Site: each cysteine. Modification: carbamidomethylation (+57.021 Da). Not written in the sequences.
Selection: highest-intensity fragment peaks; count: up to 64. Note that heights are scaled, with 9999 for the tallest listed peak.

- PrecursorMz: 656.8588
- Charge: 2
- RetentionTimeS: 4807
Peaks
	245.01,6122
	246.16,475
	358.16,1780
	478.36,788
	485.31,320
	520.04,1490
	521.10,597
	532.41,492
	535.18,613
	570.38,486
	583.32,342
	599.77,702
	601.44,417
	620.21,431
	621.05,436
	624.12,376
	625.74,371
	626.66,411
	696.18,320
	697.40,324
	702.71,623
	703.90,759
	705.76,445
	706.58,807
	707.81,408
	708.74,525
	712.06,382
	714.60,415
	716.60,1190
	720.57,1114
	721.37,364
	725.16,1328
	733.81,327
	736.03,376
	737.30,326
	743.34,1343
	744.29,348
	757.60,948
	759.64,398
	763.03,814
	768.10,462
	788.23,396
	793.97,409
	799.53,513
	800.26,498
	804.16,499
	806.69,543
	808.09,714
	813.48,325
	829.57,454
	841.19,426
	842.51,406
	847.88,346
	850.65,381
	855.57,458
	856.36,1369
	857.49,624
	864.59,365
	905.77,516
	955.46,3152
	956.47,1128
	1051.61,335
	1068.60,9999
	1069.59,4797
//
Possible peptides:
1. AAKN(deam)GSNVIVLPE | low, 60%
2. AAKNGSN(deam)VIVLPE | very low, 25%
Too few site-determining ions to place the modification firmly.
Protein: Hydrolase C26A3.11 (SPAC26A3.11, Q10166)
Species: Schizosaccharomyces pombe
Annotated peaks (first sequence):
* 245.01 = y2
* 358.16 = y3
* 570.38 = y5
* 743.34 = b8
* 856.36 = b9
* 955.46 = b10
* 1068.60 = b11
* 1051.61 = b11-NH3
* 744.29 = b8 13C
* 857.49 = b9 13C
* 956.47 = b10 13C
* 1069.59 = b11 13C

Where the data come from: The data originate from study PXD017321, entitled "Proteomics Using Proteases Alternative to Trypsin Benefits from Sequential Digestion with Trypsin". This one is from Schizosaccharomyces pombe OY26. Experimental condition: strain: oy26; material: whole cell lysate; extract: in-gel digest with GluC. The proteins were cleaved with Glu-C. Peptides were fragmented with CID and the spectra were recorded on LTQ Orbitrap Elite. The fragment scans are low resolution (about ±0.5 m/z).